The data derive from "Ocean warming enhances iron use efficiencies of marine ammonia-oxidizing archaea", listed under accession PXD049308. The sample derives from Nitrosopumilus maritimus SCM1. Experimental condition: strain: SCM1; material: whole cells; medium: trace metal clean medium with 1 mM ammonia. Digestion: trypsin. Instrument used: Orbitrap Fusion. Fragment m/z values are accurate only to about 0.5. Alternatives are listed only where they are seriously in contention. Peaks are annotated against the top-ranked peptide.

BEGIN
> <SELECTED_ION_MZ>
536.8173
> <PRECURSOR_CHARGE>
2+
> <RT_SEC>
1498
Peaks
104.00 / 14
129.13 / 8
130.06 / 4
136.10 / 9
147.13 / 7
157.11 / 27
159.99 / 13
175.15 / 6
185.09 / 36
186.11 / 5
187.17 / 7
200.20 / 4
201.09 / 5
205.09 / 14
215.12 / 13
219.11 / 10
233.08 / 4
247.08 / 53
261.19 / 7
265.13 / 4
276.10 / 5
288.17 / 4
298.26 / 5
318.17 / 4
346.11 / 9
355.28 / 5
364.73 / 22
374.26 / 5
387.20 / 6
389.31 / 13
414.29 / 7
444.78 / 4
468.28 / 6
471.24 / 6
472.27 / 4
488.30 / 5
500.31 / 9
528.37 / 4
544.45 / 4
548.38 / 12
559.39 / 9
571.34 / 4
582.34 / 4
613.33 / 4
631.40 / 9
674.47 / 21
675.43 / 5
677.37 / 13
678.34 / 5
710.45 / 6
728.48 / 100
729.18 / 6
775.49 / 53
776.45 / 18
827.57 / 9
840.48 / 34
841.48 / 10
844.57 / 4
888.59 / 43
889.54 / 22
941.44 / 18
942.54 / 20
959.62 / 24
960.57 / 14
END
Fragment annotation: 147.13 (y1+ +K); 276.10 (y2+ +E); 389.31 (y3+ +I); 488.30 (y4+ +V); 559.39 (y5+ +A); 674.47 (y6+ +D); 775.49 (y7+ +T); 888.59 (y8+ +L); 444.78 (y8++); 959.62 (y9+ +A); 185.09 (b2+ +LA); 298.26 (b3+ +L); 129.13 (y1-H2O+); 942.54 (y9-NH3+); 157.11 (a2+); 675.43 (y6+ 13C); 776.45 (y7+ 13C); 889.54 (y8+ 13C); 960.57 (y9+ 13C)
Top hit: LALTDAVIEK (0.99)
Mods: none; Molecular formula: C48H85N11O16; Calculated mass: 1071.6176 Da; Share of listed intensity explained: 40%; Bond coverage: 9 of 9; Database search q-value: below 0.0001; Protein match: Transcription initiation factor IIB (tfb, A9A3F1); Protein positions: 145-154; Observed mass: 1071.620 Da; Residues whose order the peaks leave open: none